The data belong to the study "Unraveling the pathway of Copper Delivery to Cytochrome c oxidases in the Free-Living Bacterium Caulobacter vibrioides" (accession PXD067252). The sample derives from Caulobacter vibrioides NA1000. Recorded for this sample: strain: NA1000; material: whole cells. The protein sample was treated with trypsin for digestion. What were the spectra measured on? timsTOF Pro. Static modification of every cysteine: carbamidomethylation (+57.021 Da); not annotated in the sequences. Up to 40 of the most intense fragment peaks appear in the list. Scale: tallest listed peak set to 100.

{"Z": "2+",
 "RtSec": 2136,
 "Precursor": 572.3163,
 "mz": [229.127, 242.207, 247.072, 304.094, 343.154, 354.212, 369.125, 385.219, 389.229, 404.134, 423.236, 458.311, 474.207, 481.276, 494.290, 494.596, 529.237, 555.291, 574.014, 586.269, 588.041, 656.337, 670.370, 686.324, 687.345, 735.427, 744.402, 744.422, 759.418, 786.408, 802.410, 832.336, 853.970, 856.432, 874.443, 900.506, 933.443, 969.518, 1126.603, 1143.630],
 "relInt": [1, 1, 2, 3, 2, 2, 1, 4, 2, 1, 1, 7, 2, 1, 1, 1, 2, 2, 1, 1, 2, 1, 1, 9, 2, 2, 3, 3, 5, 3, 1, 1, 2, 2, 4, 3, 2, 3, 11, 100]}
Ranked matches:
1. RLDWDVALR (confidence 0.99)
Modified residues: none
Chemical formula: C51H82N16O14
Calculated mass: 1142.6196 Da
Explained intensity: 68%
Backbone bonds with an ion: 5 of 8
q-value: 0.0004
Protein: Peptide chain release factor 2 (prfB, A0A290MPV4)
Protein positions: 22-30
Taxon: Caulobacter vibrioides
Neutral mass: 1142.618 Da
Peak identities: b3 385.219 | y4 458.311 | b5 686.324 | y6 759.418 | b7 856.432 | y7 874.443 | b8 969.518 | prec 1143.630